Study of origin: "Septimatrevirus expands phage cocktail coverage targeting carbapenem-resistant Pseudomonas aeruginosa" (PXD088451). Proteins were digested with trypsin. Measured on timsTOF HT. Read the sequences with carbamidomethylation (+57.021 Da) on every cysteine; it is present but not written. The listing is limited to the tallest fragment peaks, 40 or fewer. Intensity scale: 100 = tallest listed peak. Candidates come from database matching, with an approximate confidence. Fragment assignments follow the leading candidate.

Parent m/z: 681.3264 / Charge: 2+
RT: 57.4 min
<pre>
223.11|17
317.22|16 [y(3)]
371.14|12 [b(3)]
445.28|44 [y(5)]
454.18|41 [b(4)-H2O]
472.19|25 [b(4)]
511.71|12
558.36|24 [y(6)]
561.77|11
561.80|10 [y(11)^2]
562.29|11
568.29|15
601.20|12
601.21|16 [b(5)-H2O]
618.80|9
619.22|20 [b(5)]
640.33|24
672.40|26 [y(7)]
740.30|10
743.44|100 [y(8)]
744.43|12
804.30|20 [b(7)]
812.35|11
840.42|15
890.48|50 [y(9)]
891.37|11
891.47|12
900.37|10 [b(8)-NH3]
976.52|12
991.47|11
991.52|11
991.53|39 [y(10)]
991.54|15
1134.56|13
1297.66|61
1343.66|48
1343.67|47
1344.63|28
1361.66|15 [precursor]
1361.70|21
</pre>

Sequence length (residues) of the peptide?
The peptide is 13 residues long.

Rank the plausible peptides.
[Gln->pyro-Glu]-QQMTM[Oxidation]ANIGAGLK
Est. probability: 90%
Close rivals: none in contention

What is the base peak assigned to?
The ion y(8) accounts for m/z 743.44: the last 8 residues (ANIGAGLK), charge 1+.

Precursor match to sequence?
The error is -7.1 ppm relative to the theoretical m/z of 681.3312.